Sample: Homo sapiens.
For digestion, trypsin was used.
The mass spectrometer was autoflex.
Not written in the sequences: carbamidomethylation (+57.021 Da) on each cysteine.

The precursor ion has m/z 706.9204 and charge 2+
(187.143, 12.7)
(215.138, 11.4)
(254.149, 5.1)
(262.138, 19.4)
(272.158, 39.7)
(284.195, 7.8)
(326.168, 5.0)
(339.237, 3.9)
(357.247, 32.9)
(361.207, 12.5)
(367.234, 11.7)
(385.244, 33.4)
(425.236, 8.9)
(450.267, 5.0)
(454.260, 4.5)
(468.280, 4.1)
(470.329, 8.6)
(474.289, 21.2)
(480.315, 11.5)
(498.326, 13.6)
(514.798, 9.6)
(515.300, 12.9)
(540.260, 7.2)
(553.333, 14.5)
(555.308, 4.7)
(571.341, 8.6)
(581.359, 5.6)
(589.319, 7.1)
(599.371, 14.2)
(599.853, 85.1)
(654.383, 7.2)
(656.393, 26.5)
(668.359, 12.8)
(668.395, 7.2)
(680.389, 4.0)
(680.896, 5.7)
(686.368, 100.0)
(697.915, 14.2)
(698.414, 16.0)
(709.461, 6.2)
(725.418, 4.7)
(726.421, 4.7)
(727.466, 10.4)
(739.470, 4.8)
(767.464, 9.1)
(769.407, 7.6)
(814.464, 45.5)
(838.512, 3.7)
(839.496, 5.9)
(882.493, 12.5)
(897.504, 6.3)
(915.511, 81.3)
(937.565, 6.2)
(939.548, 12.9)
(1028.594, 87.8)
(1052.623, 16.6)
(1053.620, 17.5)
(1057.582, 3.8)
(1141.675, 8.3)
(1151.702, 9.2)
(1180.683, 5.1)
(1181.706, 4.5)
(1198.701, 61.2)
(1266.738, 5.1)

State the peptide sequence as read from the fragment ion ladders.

The uncharged mass of the precursor at m/z 706.9204 (2+) is 1411.826 Da.

y series, read from the C-terminus, beginning at water plus a proton (19.018):
y2 262.138: +243.120 = perhaps D + K, or G + W, or R + S (order unknown)
y3 361.207: +99.069 = V
y4 474.289: +113.082 = L/I
y5 589.319: +115.030 = D
y6 686.368: +97.049 = P
y7 814.464: +128.096 = K
y8 915.511: +101.047 = T
y9 1028.594: +113.083 = L/I
y10 1141.675: +113.081 = L/I
y11 1198.701: +57.026 = G
From the last y ion to the intact peptide (MH+): 214.13 = perhaps L/I + T (order unknown)

b ladder (N-terminus first), start = proton (1.007):
b2 215.138: +214.131 = perhaps L/I + T (order unknown)
b3 272.158: +57.020 = G
b4 385.244: +113.086 = L/I
b5 498.326: +113.082 = L/I
b6 599.371: +101.045 = T
b7 727.466: +128.095 = K
b9 939.548: +212.082 = perhaps D + P (order unknown)
b10 1052.623: +113.075 = L/I
b11 1151.702: +99.079 = V
b12 1266.738: +115.036 = D
From the final b ion to the whole peptide (MH+ minus water): 128.08 = K

Reading, N- to C-terminus: [214.131 Da]GLLTKPDLVDK (unresolved stretches are given as masses). L is written for L/I.

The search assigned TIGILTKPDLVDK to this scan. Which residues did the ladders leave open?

214.131: TI, 214.132 by calculation
The whole peptide comes to 1411.829 Da, against 1411.826 measured.

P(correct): 99%
Fragment annotation: 262.138 y2 | 361.207 y3 | 474.289 y4 | 589.319 y5 | 686.368 y6 | 814.464 y7 | 915.511 y8 | 1028.594 y9 | 514.798 y9^2 | 1141.675 y10 | 571.341 y10^2 | 1198.701 y11 | 599.853 y11^2 | 656.393 y12^2 | 215.138 b2 | 272.158 b3 | 385.244 b4 | 498.326 b5 | 599.371 b6 | 727.466 b7 | 939.548 b9 | 1052.623 b10 | 1151.702 b11 | 1266.738 b12 | 668.359 y6-18 | 897.504 y8-18 | 1180.683 y11-18 | 254.149 b3-18 | 367.234 b4-18 | 480.315 b5-18 | 581.359 b6-18 | 709.461 b7-18 | 187.143 a2 | 357.247 a4 | 470.329 a5 | 697.915 p-18^2 | 698.414 p-17^2 | 284.195 internal IGI | 326.168 internal PDL | 425.236 internal PDLV | 540.260 internal PDLVD | 1053.620 b10+i